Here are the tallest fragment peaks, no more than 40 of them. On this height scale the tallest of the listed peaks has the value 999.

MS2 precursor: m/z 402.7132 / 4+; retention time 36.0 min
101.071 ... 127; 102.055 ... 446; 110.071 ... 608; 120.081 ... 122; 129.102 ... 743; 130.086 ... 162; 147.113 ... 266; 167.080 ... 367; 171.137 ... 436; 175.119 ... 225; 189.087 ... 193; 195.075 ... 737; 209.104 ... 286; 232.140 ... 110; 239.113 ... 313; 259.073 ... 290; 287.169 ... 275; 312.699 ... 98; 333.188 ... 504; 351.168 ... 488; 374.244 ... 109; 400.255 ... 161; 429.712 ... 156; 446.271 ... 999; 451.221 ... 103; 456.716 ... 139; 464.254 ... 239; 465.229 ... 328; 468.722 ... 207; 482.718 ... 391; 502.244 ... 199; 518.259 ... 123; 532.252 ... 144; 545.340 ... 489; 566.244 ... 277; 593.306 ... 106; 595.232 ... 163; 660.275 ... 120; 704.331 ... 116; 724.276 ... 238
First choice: SEKPHM[Oxidation]THVVLTGR 90%
Chemical formula: C68H114N22O21S; Calculated mass: 1606.8250 Da; Precursor error: -0.8 ppm; Share of listed intensity explained: 35%; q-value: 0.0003; Observed mass: 1606.824 Da; Order taken from the database: S1-H8
Peak labels:
imm. E 102.06
imm. H 110.07
y1+ 175.12
a2+ 189.09
y2+ 232.14
y3+ 333.19
y4+ 446.27
b8++ 482.72
b9++ 532.25
y5+ 545.34

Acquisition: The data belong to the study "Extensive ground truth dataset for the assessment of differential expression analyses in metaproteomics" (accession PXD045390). Digested with trypsin. How were the spectra acquired? On Orbitrap Exploris 480, using HCD.